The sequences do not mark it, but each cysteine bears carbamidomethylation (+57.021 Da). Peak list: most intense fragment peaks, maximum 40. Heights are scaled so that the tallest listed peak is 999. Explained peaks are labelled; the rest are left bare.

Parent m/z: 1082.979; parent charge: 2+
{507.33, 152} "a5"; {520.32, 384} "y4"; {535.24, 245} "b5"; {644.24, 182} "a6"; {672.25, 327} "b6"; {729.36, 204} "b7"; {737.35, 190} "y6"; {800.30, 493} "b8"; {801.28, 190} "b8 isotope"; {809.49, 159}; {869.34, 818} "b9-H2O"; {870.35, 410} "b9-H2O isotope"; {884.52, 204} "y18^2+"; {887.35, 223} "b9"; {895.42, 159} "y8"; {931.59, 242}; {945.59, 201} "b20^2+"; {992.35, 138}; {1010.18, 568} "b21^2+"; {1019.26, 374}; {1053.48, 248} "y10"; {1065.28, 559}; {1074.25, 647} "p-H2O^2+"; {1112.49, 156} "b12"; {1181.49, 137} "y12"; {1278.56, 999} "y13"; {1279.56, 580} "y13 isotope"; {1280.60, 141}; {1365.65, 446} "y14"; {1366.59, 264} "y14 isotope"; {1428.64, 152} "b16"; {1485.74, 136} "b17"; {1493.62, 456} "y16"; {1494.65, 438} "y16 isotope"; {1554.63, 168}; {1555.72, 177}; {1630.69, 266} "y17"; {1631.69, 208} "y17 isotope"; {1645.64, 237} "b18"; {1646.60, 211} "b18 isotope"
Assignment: (pyro)-QASQHHGASPGAGTSAGCPFEK, 0.99
Elemental formula: C90H133N29O32S; Monoisotopic mass: 2163.9392 Da; Bond coverage: 14 of 21; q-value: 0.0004; Measured neutral mass: 2163.943 Da; Residues whose order the peaks leave open: Q1-Q4, G11-A12, G13-T14, S15-A16, P19-F20

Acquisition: Sample details: run type: standard; material: synthetic tryptic peptide pool. Setup: Orbitrap Fusion ETD, CID. MS2 resolution: low (0.5 m/z tolerance). No biological sample was used; the peptides were synthesised.